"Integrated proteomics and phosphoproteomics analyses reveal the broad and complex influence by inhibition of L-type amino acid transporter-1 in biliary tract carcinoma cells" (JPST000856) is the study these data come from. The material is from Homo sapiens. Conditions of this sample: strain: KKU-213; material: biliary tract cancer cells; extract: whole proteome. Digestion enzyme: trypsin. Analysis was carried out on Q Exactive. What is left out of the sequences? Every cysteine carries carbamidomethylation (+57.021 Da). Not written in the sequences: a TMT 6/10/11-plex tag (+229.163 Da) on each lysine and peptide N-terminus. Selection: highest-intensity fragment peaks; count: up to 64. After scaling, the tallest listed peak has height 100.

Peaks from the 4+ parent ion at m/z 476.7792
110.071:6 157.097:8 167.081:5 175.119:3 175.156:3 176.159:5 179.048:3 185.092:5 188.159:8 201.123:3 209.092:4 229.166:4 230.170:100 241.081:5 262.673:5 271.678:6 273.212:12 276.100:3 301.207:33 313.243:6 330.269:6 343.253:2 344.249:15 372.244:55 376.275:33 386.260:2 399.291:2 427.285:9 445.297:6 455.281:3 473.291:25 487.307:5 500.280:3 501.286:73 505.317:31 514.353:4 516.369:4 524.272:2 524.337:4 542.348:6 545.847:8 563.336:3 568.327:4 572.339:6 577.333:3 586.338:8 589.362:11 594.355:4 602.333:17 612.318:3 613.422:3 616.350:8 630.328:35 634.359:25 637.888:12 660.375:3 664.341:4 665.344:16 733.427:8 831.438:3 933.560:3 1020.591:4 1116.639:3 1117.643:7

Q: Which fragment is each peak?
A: 376.275 -> y1 +K, 505.317 -> y2 +E, 634.359 -> y3 +E, 733.427 -> y4 +V, 545.847 -> y5^2 +K, 589.362 -> y6^2 +S, 637.888 -> y7^2 +P, 301.207 -> b1 +A, 372.244 -> b2 +A, 501.286 -> b3 +E, 630.328 -> b4 +E, 586.338 -> b7^2 +PSK, 487.307 -> y2-H2O, 616.350 -> y3-H2O, 612.318 -> b4-H2O, 577.333 -> b7-H2O^2, 273.212 -> a1, 344.249 -> a2, 473.291 -> a3, 602.333 -> a4, 157.097 -> internal PS-CO, 167.081 -> internal PS-H2O, 185.092 -> internal PS, 427.285 -> internal SK-H2O, 445.297 -> internal SK, 524.337 -> internal PSK-H2O, 542.348 -> internal PSK, 230.170 -> cleaved tag

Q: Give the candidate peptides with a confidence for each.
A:
1. AAEEPSKVEEK 99%